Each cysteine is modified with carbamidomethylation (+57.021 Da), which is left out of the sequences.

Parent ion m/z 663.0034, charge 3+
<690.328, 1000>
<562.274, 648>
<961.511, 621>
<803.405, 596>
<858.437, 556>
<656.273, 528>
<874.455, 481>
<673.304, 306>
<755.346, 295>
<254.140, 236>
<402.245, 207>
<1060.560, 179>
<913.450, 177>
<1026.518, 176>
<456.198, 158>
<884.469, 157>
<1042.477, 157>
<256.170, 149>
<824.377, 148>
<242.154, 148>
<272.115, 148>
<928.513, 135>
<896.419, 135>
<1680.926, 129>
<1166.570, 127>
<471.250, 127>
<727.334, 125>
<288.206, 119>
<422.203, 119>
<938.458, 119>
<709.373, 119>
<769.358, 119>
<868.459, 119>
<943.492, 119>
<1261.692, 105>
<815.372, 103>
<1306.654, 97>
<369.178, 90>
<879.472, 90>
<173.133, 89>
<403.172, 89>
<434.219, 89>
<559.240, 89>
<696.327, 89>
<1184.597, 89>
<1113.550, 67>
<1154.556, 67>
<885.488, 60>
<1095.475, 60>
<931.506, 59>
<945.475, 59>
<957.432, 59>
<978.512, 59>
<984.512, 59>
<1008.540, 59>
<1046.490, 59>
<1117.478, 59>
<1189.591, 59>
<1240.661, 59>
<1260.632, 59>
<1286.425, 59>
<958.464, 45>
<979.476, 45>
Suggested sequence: ASLPPSSSAEVSAIQCNIR (high, 99%)
PTMs: only the fixed ones | Chemical formula: C82H139N25O30S | Calculated monoisotopic mass: 1985.9840 Da | Cleavages seen: 12 of 18 | Protein: Peroxisomal trans-2-enoyl-CoA reductase (Pecr, Q99MZ7) | Organism: Mus musculus | Observed mass: 1985.988 Da | Residues the ladder does not order: S2-L3, P4-S8, I18-R19
Annotated peaks: 690.328 is y5, 562.274 is y4, 803.405 is y6, 858.437 is y16++, 874.455 is y7, 673.304 is y5-NH3, 402.245 is y3, 1060.560 is y9, 1026.518 is b11, 1166.570 is b13-H2O, 288.206 is y2, 943.492 is y8-H2O, 369.178 is internal PPSS, 1184.597 is b13, 1113.550 is b12, 1189.591 is y10, 1260.632 is y11, 958.464 is y18++

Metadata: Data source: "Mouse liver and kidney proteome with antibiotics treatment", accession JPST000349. Species: Mus musculus. The peptides come from proteins digested with trypsin. The peptides were measured on TripleTOF 5600.